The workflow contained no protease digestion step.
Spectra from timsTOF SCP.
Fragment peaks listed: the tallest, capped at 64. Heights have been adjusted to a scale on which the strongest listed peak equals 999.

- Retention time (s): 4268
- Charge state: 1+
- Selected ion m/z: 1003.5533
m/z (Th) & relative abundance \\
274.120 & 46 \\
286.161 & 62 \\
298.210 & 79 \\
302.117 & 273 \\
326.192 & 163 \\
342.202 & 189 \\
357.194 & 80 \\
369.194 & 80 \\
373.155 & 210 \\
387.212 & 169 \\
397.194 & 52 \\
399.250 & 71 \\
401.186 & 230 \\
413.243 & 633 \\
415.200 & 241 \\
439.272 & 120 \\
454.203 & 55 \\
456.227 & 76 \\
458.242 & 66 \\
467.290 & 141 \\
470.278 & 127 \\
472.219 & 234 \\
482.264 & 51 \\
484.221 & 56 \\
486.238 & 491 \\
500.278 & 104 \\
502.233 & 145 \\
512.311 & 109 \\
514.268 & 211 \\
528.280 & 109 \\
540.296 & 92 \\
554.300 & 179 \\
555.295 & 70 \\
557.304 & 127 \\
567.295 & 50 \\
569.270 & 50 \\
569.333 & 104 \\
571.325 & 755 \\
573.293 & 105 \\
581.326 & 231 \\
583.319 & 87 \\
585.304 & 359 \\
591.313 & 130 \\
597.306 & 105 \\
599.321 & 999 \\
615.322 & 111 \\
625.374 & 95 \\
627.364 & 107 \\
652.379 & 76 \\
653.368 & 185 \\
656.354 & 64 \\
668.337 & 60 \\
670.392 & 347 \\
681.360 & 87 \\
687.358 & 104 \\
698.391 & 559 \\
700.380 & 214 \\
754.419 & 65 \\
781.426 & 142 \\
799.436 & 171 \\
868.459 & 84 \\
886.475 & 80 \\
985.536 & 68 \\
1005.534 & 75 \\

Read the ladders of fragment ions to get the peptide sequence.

The precursor ion (m/z 1003.5533, charge 1+) has a neutral mass of 1002.546 Da.

The b series goes from the N-terminus, and its starting value is a proton (1.007):
b? 298.210: +297.203 = unidentified residues
b? 413.243: +115.033 = D
b? 599.321: +186.078 = W
b? 698.391: +99.070 = V
b? 799.436: +101.045 = T
b? 886.475: +87.039 = S
How far from the last b ion to MH+ minus water? 99.07 = V

Together the steps give (297.203 Da)DWVTSV, with each open stretch written as its mass.

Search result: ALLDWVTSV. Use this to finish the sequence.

- ALL: calculated 297.205, observed 297.203
The peptide's calculated mass is 1002.539 Da.

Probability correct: 99%
Marked peaks:
591.313 → y5
298.210 → b3
413.243 → b4
599.321 → b5
698.391 → b6
799.436 → b7
886.475 → b8
573.293 → y5-H2O
581.326 → b5-H2O
781.426 → b7-H2O
868.459 → b8-H2O
571.325 → a5
670.392 → a6
985.536 → parent-H2O
342.202 → int(LLD)
401.186 → int(DWV)
415.200 → int(LDW)
502.233 → int(DWVT)
514.268 → int(LDWV)
528.280 → int(LLDW)